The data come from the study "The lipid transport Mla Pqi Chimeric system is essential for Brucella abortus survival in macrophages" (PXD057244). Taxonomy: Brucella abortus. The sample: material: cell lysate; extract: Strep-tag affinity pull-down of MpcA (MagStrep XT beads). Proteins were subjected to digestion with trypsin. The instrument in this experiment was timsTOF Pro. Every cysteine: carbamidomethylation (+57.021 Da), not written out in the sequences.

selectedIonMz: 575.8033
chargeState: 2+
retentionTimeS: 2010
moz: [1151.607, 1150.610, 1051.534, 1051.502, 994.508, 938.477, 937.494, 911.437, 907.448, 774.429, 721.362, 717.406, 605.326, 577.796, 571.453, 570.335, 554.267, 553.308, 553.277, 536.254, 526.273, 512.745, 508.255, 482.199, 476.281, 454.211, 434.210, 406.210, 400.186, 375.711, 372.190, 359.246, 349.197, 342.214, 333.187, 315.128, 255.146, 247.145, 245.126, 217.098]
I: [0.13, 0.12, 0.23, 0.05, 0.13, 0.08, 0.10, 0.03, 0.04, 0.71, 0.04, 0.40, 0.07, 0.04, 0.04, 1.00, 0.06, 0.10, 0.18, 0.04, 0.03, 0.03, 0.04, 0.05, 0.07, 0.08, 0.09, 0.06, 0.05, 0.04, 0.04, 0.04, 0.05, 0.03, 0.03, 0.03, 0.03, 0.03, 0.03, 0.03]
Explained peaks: 359.246 = y3, 570.335 = y5, 717.406 = y6, 774.429 = y7, 937.494 = y8, 994.508 = y9, 1051.534 = y10, 526.273 = y10++, 434.210 = b5, 342.214 = y3-NH3, 553.308 = y5-NH3, 406.210 = a5, 1150.610 = prec, 1151.607 = prec M+1
Interpretation: VGGYGFPNALR
Estimated probability: 0.99
Calculated monoisotopic mass: 1149.5931 Da
Precursor error: -0.9 ppm
Explained intensity: 71%
Cleavages seen: 7 of 10
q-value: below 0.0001
Protein: Histidinol-phosphate aminotransferase (hisC, Q57AR7)
Protein's organism: Brucella abortus
Observed mass: 1149.592 Da
Order taken from the database: P7-N8, A9-R11